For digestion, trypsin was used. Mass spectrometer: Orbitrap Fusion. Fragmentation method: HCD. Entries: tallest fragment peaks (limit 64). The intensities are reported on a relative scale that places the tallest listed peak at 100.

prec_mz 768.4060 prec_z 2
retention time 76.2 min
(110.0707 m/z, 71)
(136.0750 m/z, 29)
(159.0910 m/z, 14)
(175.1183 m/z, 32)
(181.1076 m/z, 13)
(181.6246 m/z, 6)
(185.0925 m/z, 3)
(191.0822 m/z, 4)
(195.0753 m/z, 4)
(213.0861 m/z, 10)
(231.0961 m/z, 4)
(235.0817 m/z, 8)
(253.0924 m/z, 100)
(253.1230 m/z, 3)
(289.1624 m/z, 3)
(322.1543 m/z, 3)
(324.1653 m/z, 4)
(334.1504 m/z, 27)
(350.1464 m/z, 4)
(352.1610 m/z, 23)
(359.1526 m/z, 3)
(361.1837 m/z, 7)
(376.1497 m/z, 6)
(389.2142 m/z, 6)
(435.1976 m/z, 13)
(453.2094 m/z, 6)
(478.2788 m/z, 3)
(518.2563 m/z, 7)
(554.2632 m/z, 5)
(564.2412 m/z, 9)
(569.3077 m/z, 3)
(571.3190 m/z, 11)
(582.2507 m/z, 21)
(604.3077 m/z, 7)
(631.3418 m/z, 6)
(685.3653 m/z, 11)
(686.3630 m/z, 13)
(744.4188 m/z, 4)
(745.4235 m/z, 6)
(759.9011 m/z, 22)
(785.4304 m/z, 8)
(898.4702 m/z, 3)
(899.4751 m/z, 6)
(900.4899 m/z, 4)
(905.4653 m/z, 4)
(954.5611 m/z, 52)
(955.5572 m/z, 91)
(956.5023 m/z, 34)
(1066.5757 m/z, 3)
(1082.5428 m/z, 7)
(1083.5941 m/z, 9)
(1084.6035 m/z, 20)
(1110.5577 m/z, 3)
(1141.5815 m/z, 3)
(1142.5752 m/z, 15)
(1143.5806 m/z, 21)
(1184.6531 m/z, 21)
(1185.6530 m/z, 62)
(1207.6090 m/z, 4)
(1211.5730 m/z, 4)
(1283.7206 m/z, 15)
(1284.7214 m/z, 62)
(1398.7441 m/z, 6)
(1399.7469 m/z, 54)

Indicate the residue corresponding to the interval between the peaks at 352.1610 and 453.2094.
Delta = 101.0484; match: threonine (T) (residue mass 101.0477).

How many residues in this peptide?
Length: 13 residues.

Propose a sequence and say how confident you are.
HDVTEPLLIEVDR (very high, 99%)

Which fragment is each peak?
110.0707 is immonium H; 175.1183 is y1; 235.0817 is b2-H2O; 253.0924 is b2; 324.1653 is a3; 334.1504 is b3-H2O; 352.1610 is b3; 389.2142 is y3; 435.1976 is b4-H2O; 453.2094 is b4; 518.2563 is y4; 564.2412 is b5-H2O; 582.2507 is b5; 631.3418 is y5; 744.4188 is y6; 905.4653 is b8; 954.5611 is y8; 1066.5757 is y9-NH3; 1083.5941 is y9; 1184.6531 is y10; 1283.7206 is y11; 1398.7441 is y12
Probably mixed in: ETYWGNVNPIGER, 2+, precursor 767.87. Ions: 231.0961 is b2; 361.1837 is y3; 571.3190 is y5; 685.3653 is y6; 898.4702 is y8